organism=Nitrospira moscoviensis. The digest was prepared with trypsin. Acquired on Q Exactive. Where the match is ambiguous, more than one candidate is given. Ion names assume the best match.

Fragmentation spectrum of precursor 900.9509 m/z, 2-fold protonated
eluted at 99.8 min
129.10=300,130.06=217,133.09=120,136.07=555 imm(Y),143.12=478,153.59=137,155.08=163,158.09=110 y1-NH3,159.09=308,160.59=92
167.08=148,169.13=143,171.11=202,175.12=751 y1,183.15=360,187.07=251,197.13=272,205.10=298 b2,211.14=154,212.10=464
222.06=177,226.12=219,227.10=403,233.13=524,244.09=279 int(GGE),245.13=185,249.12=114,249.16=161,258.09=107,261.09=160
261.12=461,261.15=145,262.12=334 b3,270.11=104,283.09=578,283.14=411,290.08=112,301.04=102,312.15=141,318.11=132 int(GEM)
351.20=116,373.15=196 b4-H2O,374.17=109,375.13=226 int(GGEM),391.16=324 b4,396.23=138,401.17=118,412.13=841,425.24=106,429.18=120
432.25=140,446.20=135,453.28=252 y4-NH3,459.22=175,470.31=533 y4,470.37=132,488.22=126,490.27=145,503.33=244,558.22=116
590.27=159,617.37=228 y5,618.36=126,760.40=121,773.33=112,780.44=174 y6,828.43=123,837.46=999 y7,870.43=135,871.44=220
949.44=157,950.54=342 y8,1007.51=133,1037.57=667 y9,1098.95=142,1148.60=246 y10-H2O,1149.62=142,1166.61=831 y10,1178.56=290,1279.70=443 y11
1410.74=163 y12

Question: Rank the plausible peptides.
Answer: FGGEMLESLGYFPVVR (prob. 99%)